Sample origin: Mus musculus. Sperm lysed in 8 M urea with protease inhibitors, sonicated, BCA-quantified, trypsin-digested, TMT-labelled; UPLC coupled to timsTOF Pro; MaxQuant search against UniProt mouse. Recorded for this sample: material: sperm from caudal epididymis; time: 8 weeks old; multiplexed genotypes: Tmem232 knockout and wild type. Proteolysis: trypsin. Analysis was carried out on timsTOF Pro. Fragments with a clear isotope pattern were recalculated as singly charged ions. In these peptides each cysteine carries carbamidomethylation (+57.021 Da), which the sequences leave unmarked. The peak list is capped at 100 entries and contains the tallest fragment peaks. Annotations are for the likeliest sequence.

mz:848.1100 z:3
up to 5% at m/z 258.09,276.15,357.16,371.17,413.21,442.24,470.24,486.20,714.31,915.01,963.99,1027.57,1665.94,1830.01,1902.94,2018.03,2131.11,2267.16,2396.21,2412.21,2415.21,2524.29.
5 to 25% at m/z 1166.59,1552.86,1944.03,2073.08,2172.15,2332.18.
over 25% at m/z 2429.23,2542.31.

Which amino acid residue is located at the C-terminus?
Residue: lysine (K).

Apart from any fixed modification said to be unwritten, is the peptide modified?
No reportable modification.

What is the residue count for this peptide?
Length: 21 residues.

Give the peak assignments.
* 258.09 = int(PC)
* 276.15 = y2
* 357.16 = int(PCV)
* 371.17 = b3
* 413.21 = y3
* 442.24 = a4
* 470.24 = b4
* 486.20 = int(PCVE)
* 714.31 = b6
* 915.01 = y15(2+)
* 1166.59 = y19(2+)
* 1552.86 = y13
* 1665.94 = y14
* 1944.03 = y16
* 2073.08 = y17
* 2172.15 = y18
* 2267.16 = b19
* 2332.18 = y19
* 2396.21 = b20
* 2412.21 = y20-NH3
* 2429.23 = y20
* 2542.31 = precursor

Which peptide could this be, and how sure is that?
LPCVEDYLSAILNRVCLLHEK
Match confidence: near certain
Competing matches: none close

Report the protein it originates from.
Albumin (Alb, P07724), residues 470 to 490.

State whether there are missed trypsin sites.
Yes, 1: after R14.